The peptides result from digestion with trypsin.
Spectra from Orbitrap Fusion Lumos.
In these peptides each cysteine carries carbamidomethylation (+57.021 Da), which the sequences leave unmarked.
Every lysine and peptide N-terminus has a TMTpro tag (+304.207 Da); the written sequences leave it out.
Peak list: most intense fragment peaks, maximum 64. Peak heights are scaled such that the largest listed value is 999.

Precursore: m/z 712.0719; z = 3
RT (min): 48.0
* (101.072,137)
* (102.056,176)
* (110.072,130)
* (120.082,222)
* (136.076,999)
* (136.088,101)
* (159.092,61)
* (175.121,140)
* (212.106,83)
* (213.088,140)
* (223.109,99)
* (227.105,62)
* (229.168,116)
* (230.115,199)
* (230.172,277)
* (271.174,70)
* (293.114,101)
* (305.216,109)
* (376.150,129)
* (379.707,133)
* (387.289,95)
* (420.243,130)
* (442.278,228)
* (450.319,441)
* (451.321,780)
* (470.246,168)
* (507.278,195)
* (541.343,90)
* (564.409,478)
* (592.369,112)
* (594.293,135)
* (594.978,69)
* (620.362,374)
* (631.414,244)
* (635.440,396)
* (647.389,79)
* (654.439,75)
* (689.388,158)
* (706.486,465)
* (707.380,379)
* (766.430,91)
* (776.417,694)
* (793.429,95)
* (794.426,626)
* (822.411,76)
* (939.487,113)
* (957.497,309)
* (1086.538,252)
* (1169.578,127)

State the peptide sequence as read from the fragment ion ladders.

With a charge of 3+, the precursor at m/z 712.0719 amounts to 2133.194 Da as a neutral molecule.

The y ladder begins at 19.018 (water plus a proton) and is read from the C-terminus:
y1 451.321: +432.303 = K(+304.21)
y2 564.409: +113.088 = L/I
y3 635.440: +71.031 = A
y4 706.486: +71.046 = A
What is left from the last y ion to MH+: 1427.72 = a gap of unknown composition

Here is the b series, read from the N-terminus and starting from a proton (1.007):
b1 420.243: +419.236 = D with the terminal +304.21
b2 507.278: +87.035 = S
b3 620.362: +113.084 = L/I
b4 707.380: +87.018 = S
b5 794.426: +87.046 = S
b6 957.497: +163.071 = Y
b7 1086.538: +129.041 = E

Across the two ladders, b 1086.538 to the complement of y 706.486: 342.18 = a gap that fits R + W (order open)

Reading, N- to C-terminus: DSLSSYE(342.18 Da)AALK (unresolved stretches are given as masses). I and L are not distinguished.

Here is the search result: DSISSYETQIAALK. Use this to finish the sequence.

Gap 342.18 -> TQI (342.190)
The whole peptide comes to 2133.181 Da, against 2133.194 measured.

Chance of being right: 0.99
Matched peaks: 101.072 (Imm-Q), 102.056 (Imm-E), 136.076 (Imm-Y), 212.106 (int(TQ-H2O)), 230.115 (int(TQ)), 293.114 (int(YE)), 305.216 (cleaved tag), 420.243 (b1), 451.321 (y1), 507.278 (b2), 564.409 (y2), 592.369 (a3), 620.362 (b3), 635.440 (y3), 689.388 (b4-H2O), 706.486 (y4), 707.380 (b4), 766.430 (a5), 776.417 (b5-H2O), 794.426 (b5), 939.487 (b6-H2O), 957.497 (b6), 1086.538 (b7), 1169.578 (b8-H2O)